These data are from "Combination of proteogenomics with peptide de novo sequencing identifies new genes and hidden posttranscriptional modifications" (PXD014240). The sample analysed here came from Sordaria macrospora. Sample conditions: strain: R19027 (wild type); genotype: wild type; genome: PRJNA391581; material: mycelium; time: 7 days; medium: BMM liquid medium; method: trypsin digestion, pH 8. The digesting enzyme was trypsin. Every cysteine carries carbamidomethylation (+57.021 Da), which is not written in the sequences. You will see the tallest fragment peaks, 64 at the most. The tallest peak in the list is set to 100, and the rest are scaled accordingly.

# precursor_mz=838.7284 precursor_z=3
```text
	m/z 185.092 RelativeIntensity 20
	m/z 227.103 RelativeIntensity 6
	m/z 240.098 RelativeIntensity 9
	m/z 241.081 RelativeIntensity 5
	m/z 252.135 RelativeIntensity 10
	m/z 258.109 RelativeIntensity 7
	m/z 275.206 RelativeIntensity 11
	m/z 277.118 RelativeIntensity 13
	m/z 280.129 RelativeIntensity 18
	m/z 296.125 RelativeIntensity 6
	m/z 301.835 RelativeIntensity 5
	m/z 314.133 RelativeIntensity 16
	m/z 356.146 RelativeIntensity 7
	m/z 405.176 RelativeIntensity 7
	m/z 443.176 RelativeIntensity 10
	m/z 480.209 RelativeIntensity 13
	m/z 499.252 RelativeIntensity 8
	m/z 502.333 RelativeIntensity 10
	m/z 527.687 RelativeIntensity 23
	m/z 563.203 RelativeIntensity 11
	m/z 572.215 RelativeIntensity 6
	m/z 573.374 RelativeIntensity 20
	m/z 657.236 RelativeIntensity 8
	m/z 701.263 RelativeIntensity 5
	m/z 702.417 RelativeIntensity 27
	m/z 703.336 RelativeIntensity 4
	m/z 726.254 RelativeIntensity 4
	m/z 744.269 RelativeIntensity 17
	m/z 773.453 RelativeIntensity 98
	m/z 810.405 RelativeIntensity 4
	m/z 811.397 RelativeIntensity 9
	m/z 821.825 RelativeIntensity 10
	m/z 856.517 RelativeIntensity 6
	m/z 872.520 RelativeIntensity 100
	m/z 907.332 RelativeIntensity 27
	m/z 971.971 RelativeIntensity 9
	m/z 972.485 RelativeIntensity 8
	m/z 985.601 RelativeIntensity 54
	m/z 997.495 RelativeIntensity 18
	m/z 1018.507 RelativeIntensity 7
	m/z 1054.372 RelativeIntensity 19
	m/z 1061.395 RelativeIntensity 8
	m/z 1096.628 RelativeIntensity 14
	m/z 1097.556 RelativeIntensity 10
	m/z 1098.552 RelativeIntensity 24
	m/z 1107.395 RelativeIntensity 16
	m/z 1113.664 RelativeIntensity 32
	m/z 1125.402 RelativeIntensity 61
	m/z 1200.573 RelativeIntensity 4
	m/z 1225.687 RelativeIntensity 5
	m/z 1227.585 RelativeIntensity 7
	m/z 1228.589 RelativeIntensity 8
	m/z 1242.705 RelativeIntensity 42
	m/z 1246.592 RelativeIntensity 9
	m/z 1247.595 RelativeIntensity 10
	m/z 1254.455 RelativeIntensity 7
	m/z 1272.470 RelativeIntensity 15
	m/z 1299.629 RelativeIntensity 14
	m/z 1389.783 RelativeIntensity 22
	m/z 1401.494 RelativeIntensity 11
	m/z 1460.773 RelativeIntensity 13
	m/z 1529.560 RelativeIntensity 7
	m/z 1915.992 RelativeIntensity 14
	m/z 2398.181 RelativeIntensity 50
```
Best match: SPEEEGDYM(ox)AFEQLVAEANLKK - 0.75 or PSEEEGDYM(ox)AFEQLVAEANLKK - 0.25
The peaks leave doubt about the order of one residue pair.
Fragment annotation, assuming the first: 275.21 [y2]; 502.33 [y4]; 573.37 [y5]; 702.42 [y6]; 773.45 [y7]; 872.52 [y8]; 985.60 [y9]; 1113.66 [y10]; 1242.71 [y11]; 1389.78 [y12]; 971.97 [y17 2+]; 185.09 [b2]; 314.13 [b3]; 443.18 [b4]; 572.22 [b5]; 744.27 [b7]; 907.33 [b8]; 1054.37 [b9]; 1125.40 [b10]; 1272.47 [b11]; 1401.49 [b12]; 1529.56 [b13]; 1096.63 [y10-NH3]; 1225.69 [y11-NH3]; 296.13 [b3-H2O]; 726.25 [b7-H2O]; 1107.40 [b10-H2O]; 1254.46 [b11-H2O]; 227.10 [int. PE]; 240.10 [int. EQ-H2O]; 258.11 [int. EQ]; 277.12 [int. FE]; 356.15 [int. PEE]; 405.18 [int. FEQ]; 657.24 [int. PEEEGD]